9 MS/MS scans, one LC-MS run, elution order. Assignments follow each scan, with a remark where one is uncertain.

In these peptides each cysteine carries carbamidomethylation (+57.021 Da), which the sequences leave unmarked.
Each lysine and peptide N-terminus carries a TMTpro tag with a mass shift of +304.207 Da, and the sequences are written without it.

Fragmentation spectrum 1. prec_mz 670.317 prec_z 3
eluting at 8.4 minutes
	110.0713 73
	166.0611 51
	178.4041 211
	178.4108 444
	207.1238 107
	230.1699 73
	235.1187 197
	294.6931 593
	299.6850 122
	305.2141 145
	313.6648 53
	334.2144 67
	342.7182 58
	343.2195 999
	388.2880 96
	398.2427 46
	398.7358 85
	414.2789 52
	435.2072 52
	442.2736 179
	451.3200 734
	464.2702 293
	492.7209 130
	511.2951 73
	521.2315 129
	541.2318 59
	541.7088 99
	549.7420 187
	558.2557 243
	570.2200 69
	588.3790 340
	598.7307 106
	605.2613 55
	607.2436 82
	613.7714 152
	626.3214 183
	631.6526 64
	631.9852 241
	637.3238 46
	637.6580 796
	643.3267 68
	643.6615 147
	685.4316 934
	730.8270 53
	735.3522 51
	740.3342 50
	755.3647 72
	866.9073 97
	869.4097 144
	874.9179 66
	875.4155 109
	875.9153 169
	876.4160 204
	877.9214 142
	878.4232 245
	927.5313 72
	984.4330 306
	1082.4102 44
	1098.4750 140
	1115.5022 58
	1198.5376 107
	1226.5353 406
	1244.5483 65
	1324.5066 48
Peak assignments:
mz,ion
451.3200,y1
588.3790,y2
294.6931,y2++
685.4316,y3
343.2195,y3++
927.5313,y6
464.2702,y6++
643.3267,y9++
442.2736,b1
1082.4102,b6
541.7088,b6++
570.2200,b7++
598.7307,b8++
1324.5066,b9
398.7358,y4-NH3++
735.3522,y11-H3PO4++
511.2951,b2-H3PO4
626.3214,b3-H3PO4
313.6648,b3-H3PO4++
755.3647,b4-H3PO4
869.4097,b5-H3PO4
435.2072,b5-H3PO4++
984.4330,b6-H3PO4
492.7209,b6-H3PO4++
521.2315,b7-H3PO4++
1098.4750,b8-H3PO4
549.7420,b8-H3PO4++
1226.5353,b9-H3PO4
613.7714,b9-H3PO4++
730.8270,b11-H3PO4++
414.2789,a1
637.6580,parent-H3PO4+++
207.1238,internal-PH-CO
235.1187,internal-PH
110.0713,imm H
305.2141,tag ion
Ranked matches: {"HS[Phospho]DENDGGQPHK": 0.98}
Modifications: phosphorylation on S2 | Theoretical neutral mass: 2007.9297 Da | Source protein: Nuclear cap-binding protein subunit 1 (NCBP1, Q09161) | Location: 6-17 | Taxon: Homo sapiens

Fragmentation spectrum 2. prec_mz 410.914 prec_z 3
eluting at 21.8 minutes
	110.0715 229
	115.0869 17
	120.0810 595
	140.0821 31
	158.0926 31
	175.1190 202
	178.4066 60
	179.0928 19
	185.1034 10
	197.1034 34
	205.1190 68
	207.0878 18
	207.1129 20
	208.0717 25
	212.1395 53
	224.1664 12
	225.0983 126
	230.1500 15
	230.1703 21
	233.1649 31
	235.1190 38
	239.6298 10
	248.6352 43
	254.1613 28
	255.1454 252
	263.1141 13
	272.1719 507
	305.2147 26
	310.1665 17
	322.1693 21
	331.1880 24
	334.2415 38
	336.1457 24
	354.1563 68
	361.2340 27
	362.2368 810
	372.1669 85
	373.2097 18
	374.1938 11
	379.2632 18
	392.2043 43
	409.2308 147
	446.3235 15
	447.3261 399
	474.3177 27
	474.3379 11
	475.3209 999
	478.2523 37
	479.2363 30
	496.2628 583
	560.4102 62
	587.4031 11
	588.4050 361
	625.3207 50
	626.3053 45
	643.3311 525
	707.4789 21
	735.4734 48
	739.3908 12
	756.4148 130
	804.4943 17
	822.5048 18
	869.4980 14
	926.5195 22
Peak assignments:
mz,ion
175.1190,y1
272.1719,y2
409.2308,y3
205.1190,y3++
496.2628,y4
248.6352,y4++
643.3311,y5
322.1693,y5++
756.4148,y6
869.4980,y7
362.2368,b1
475.3209,b2
588.4050,b3
735.4734,b4
822.5048,b5
158.0926,y1-NH3
254.1613,y2-H2O
255.1454,y2-NH3
392.2043,y3-NH3
478.2523,y4-H2O
479.2363,y4-NH3
239.6298,y4-H2O++
625.3207,y5-H2O
626.3053,y5-NH3
739.3908,y6-NH3
804.4943,b5-H2O
334.2415,a1
447.3261,a2
560.4102,a3
707.4789,a4
197.1034,internal-SH-CO
207.0878,internal-SH-H2O
225.0983,internal-SH
235.1190,internal-HP
354.1563,internal-FSH-H2O
372.1669,internal-FSH
110.0715,imm H
120.0810,imm F
305.2147,tag ion
Ranked matches: {"GILFSHPR": 0.99}
Modifications: only the fixed ones | Theoretical neutral mass: 1229.7205 Da | Source protein: Peroxiredoxin-6 (PRDX6, P30041) | Location: 34-41 | Taxon: Homo sapiens

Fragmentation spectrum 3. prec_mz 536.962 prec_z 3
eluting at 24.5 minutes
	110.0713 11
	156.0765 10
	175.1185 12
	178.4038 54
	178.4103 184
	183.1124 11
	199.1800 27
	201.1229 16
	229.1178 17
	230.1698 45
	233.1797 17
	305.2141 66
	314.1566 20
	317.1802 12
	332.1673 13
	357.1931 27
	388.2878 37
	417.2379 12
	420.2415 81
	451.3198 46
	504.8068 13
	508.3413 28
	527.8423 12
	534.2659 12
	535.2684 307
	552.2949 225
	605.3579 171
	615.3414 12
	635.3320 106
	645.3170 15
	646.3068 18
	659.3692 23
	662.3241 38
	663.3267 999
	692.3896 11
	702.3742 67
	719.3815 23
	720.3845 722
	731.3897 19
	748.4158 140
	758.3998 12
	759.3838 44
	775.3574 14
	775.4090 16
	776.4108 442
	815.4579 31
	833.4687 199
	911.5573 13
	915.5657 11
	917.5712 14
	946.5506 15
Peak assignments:
mz,ion
451.3198,y1
508.3413,y2
605.3579,y3
720.3845,y4
833.4687,y5
417.2379,y5++
946.5506,y6
420.2415,b1
535.2684,b2
663.3267,b3
776.4108,b4
702.3742,y4-H2O
815.4579,y5-H2O
645.3170,b3-H2O
646.3068,b3-NH3
758.3998,b4-H2O
759.3838,b4-NH3
635.3320,a3
748.4158,a4
201.1229,internal-LD-CO
229.1178,internal-LD
305.2141,tag ion
Ranked matches: {"DDQLLDD[Dehydrated]GK": 0.85, "something unlisted": 0.15}
Modifications: dehydration on D7 | Theoretical neutral mass: 1607.8652 Da | Source protein: Elongin-B (ELOB, Q15370) | Location: 47-55 | Taxon: Homo sapiens

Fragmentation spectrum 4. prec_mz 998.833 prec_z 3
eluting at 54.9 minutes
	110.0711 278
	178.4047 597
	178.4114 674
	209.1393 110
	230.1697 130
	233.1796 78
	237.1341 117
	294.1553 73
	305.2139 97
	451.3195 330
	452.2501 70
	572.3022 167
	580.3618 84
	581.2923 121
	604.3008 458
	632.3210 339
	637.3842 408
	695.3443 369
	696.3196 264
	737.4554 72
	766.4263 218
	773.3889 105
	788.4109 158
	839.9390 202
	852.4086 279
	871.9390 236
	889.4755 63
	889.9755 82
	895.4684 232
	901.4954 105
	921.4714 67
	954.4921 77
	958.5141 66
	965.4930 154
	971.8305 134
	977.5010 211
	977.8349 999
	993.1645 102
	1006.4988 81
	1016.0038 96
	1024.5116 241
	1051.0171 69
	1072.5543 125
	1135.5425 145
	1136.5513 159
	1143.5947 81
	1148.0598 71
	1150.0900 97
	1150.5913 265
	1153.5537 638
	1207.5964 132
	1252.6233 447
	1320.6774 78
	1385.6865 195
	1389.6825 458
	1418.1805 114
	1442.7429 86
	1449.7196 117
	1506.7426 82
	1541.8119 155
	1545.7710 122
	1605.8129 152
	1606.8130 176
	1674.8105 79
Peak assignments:
mz,ion
451.3195,y1
580.3618,y2
637.3842,y3
766.4263,y4
895.4684,y5
1024.5116,y6
1153.5537,y7
1252.6233,y8
1389.6825,y9
695.3443,y9++
1545.7710,y11
773.3889,y11++
1674.8105,y12
1150.0900,y19++
452.2501,b1
581.2923,b2
696.3196,b3
852.4086,b5
965.4930,b6
1136.5513,b8
1207.5964,b9
1320.6774,b10
1449.7196,b11
1506.7426,b12
1605.8129,b13
871.9390,b14++
921.4714,b15++
1006.4988,y6-H2O
1135.5425,y7-H2O
632.3210,b3-CH4SO
788.4109,b5-CH4SO
901.4954,b6-CH4SO
958.5141,b7-CH4SO
1072.5543,b8-CH4SO
1143.5947,b9-CH4SO
1442.7429,b12-CH4SO
1541.8119,b13-CH4SO
977.5010,parent-CH4SO+++
993.1645,parent-NH3+++
209.1393,internal-VH-CO
237.1341,internal-VH
294.1553,internal-GVH
110.0711,imm H
305.2139,tag ion
1606.8130,b13 isotope
Ranked matches: {"M[Oxidation]EN[Deamidated]GVLGNALEGVHVEEEEGEK": 0.99}
Modifications: oxidation on M1 and deamidation on N3 | Theoretical neutral mass: 2993.4785 Da | Source protein: Nuclear autoantigenic sperm protein (NASP, P49321) | Location: 101-122 | Taxon: Homo sapiens

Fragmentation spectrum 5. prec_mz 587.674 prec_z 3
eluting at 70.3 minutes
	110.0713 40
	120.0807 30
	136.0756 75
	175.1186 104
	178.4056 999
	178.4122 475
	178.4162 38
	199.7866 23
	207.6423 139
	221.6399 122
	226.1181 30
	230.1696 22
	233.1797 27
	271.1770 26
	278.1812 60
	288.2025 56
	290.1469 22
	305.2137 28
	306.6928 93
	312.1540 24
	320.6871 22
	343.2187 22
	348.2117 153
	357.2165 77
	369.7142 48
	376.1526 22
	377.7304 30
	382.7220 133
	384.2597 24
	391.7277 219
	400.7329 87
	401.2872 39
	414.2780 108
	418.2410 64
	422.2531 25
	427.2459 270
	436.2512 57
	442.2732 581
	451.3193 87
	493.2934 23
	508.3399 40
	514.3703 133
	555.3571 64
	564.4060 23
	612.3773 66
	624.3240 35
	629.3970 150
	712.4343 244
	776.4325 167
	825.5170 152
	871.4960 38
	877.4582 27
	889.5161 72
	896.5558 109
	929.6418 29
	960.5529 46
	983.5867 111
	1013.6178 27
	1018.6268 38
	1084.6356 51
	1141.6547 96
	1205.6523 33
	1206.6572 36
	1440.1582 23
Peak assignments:
mz,ion
175.1186,y1
288.2025,y2
401.2872,y3
514.3703,y4
629.3970,y5
776.4325,y6
889.5161,y7
960.5529,y8
1205.6523,y11
442.2732,b1
221.6399,b1++
555.3571,b2
278.1812,b2++
612.3773,b3
306.6928,b3++
357.2165,b4++
400.7329,b5++
871.4960,b6
436.2512,b6++
271.1770,y2-NH3
384.2597,y3-NH3
712.4343,y6-CH4SO
825.5170,y7-CH4SO
896.5558,y8-CH4SO
983.5867,y9-CH4SO
1084.6356,y10-CH4SO
1141.6547,y11-CH4SO
348.2117,b4-H2O++
391.7277,b5-H2O++
427.2459,b6-H2O++
414.2780,a1
376.1526,internal-IM[Oxidation]D
110.0713,imm H
305.2137,tag ion
1206.6572,y11 isotope
Ranked matches: {"HIGTSAIM[Oxidation]DLLLR via the M+1 peak": 0.80, "HIGTSALM[Oxidation]DLLLR via the M+1 peak": 0.20}
The I/L forms fit the peaks equally well.

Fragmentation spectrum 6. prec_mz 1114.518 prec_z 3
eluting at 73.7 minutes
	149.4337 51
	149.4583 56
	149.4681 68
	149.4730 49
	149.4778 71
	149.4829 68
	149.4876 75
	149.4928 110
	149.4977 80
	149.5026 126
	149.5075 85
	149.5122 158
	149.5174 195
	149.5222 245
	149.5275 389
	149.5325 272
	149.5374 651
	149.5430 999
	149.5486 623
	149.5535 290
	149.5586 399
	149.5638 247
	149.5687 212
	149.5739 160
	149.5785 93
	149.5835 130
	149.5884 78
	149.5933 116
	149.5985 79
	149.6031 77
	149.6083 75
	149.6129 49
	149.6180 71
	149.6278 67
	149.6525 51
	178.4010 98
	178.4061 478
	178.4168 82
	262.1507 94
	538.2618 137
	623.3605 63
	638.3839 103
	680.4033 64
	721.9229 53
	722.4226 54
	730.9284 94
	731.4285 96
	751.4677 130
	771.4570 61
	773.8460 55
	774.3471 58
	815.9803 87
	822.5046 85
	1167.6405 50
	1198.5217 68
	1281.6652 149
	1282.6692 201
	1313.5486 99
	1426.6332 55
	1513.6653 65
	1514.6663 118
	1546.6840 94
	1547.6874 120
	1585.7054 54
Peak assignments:
mz,ion
262.1507,y2
538.2618,y4
1198.5217,y10
1313.5486,y11
1426.6332,y12
1513.6653,y13
638.3839,b3
751.4677,b4
822.5046,b5
1281.6652,b9
1282.6692,b9 isotope
1514.6663,y13 isotope
Ranked matches: {"YGLLANTEDPTEM[Oxidation]ASLDSDEETVFESR via the M+2 peak": 0.85, "something unlisted": 0.15}
Modifications: oxidation on M13 | Theoretical neutral mass: 3338.5309 Da | Source protein: Protein FAM174C (FAM174C, Q9BVV8) | Location: 103-129 | Taxon: Homo sapiens

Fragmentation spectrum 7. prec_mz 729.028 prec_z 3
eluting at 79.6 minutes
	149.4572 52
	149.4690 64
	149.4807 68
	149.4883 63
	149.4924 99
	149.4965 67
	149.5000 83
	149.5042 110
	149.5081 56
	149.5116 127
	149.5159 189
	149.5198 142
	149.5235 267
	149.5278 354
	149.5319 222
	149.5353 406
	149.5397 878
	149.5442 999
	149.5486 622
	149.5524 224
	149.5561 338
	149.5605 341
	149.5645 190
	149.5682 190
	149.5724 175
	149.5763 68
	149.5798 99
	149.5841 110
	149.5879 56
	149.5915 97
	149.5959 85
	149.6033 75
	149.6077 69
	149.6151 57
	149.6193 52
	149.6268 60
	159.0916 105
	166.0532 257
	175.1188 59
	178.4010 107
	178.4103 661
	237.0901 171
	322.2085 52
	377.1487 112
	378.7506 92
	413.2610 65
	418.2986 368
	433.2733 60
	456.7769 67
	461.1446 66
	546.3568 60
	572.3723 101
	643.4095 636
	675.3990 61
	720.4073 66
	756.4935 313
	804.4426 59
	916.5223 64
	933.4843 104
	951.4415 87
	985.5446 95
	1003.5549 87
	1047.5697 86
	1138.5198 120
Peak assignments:
mz,ion
166.0532,y1
237.0901,y2
418.2986,b1
572.3723,b3
643.4095,b4
756.4935,b5
916.5223,b6
1003.5549,b7
377.1487,y4-H2O
985.5446,b7-H2O
Ranked matches: {"LPGAICSLTCGGADIGTAM[Oxidation]": 0.90}
Modifications: oxidation on M19 | Theoretical neutral mass: 2184.0550 Da | Source protein: Alpha-aminoadipic semialdehyde dehydrogenase (ALDH7A1, P49419) | Location: 243-261 | Taxon: Homo sapiens

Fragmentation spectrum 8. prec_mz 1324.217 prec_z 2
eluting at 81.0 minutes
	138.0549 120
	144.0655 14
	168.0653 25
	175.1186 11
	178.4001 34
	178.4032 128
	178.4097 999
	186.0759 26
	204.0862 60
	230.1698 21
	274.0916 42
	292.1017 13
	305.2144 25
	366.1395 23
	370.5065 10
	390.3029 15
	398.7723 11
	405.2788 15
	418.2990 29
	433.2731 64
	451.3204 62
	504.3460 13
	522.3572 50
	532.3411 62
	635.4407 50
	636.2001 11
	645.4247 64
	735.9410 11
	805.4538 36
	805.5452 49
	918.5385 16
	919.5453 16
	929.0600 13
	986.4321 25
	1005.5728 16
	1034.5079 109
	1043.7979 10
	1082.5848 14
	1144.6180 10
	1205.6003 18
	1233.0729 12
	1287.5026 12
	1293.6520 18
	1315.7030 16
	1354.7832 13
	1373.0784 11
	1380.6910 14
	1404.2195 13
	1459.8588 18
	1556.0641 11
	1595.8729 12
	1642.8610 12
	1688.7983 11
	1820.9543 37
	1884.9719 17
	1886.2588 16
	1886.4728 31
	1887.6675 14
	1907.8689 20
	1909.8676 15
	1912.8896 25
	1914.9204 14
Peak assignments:
mz,ion
451.3204,y1
522.3572,y2
635.4407,y3
805.5452,y5
433.2731,b1
532.3411,b2
645.4247,b3
805.4538,b4
918.5385,b5
1005.5728,b6
405.2788,a1
504.3460,a2
305.2144,tag ion
919.5453,b5 isotope
Ranked matches: {"QVICLSGDDSSTCIGILAK via the M+2 peak": 0.99}
Modifications: only the fixed ones | Theoretical neutral mass: 2644.4061 Da | Source protein: Enhancer of mRNA-decapping protein 4 (EDC4, Q6P2E9) | Location: 78-96 | Taxon: Homo sapiens

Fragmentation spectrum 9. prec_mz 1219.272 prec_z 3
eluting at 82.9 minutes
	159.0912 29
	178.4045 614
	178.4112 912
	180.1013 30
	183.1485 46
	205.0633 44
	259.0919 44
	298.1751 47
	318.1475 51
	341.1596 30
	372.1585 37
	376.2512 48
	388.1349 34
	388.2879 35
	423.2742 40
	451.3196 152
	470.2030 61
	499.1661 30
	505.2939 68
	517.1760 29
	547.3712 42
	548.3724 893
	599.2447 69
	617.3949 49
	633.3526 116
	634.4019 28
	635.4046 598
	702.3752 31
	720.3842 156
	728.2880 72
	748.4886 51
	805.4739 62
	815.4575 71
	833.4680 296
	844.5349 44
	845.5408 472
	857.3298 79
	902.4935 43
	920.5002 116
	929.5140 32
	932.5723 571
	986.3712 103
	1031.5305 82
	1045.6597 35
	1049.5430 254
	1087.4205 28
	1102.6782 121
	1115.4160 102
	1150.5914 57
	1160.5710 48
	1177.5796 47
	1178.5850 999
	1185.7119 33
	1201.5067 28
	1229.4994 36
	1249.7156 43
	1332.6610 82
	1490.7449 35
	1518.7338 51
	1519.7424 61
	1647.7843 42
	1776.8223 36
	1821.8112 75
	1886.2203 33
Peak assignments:
mz,ion
451.3196,y1
548.3724,y2
635.4046,y3
748.4886,y4
845.5408,y5
423.2742,y5++
932.5723,y6
1045.6597,y7
1102.6782,y8
1249.7156,y9
376.2512,b1
505.2939,b2
633.3526,b3
720.3842,b4
833.4680,b5
920.5002,b6
1049.5430,b7
1178.5850,b8
1332.6610,b10
1518.7338,b11
1647.7843,b12
1776.8223,b13
617.3949,y3-H2O
1185.7119,y9-CH4SO
702.3752,b4-H2O
815.4575,b5-H2O
902.4935,b6-H2O
1031.5305,b7-H2O
1160.5710,b8-H2O
805.4739,a5
1150.5914,a8
1490.7449,a11
205.0633,internal-M[Oxidation]G
259.0919,internal-EE
298.1751,internal-ISP
318.1475,internal-LM[Oxidation]G
341.1596,internal-PGW
388.1349,internal-EEE
470.2030,internal-EPGW
517.1760,internal-EEEE
599.2447,internal-PGWEE
728.2880,internal-PGWEEE
159.0912,imm W
1519.7424,b11 isotope
Ranked matches: {"AEQSISEEPGWEEEEEELM[Oxidation]GISPISPK via the M+1 peak": 0.99}
Modifications: oxidation on M19 | Theoretical neutral mass: 3653.7792 Da | Source protein: BSD domain-containing protein 1 (BSDC1, Q9NW68) | Location: 211-237 | Taxon: Homo sapiens

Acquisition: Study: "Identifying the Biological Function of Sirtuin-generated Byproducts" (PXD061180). Sample source (organism): Homo sapiens. Experimental condition: strain: HCT116; material: cell lysate; extract: soluble fraction after 48-58 °C heat gradient; multiplexed treatments: water control, O-acetyl-ADP-ribose, ADP-ribose, nicotinamide, NAD, AMP (1 mM each). Protease used: trypsin. Instrument: Orbitrap Fusion Lumos (fragmentation by HCD).